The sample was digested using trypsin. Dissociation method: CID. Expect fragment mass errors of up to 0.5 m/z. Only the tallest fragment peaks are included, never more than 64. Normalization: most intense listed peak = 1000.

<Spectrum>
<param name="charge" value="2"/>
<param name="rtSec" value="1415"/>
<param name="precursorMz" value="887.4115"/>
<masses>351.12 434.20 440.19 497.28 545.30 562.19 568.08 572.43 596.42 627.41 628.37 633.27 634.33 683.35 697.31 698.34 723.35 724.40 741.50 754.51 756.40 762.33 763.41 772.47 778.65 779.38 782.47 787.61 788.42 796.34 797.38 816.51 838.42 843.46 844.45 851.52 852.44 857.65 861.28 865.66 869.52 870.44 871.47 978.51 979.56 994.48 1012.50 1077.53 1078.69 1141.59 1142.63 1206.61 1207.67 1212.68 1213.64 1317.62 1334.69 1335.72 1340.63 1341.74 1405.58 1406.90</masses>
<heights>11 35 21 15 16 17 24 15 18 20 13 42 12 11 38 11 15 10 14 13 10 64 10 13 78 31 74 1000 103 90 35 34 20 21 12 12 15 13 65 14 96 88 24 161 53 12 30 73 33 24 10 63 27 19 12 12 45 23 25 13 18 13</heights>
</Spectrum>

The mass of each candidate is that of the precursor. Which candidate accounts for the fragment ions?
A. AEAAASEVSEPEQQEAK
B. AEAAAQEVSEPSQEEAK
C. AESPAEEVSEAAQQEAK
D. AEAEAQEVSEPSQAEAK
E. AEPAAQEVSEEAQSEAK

Result: E, AEPAAQEVSEEAQSEAK. Matched fragment ions of the b and y series: 4 for A, 4 for B, 2 for C, 4 for D and 19 for E.

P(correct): 0.99
Peak identities: {"434.20": "y4+", "440.19": "b5+", "633.27": "y6+", "634.33": "y6+ isotope", "697.31": "b7+", "698.34": "b7+ isotope", "762.33": "y7+", "763.41": "y7+ isotope", "779.38": "b8-NH3+", "787.61": "y15++", "796.34": "b8+", "797.38": "b8+ isotope", "978.51": "y9+", "979.56": "y9+ isotope", "1012.50": "b10+", "1077.53": "y10+", "1078.69": "y10+ isotope", "1141.59": "b11+", "1142.63": "b11+ isotope", "1206.61": "y11+", "1207.67": "y11+ isotope", "1334.69": "y12+", "1335.72": "y12+ isotope", "1340.63": "b13+", "1341.74": "b13+ isotope"}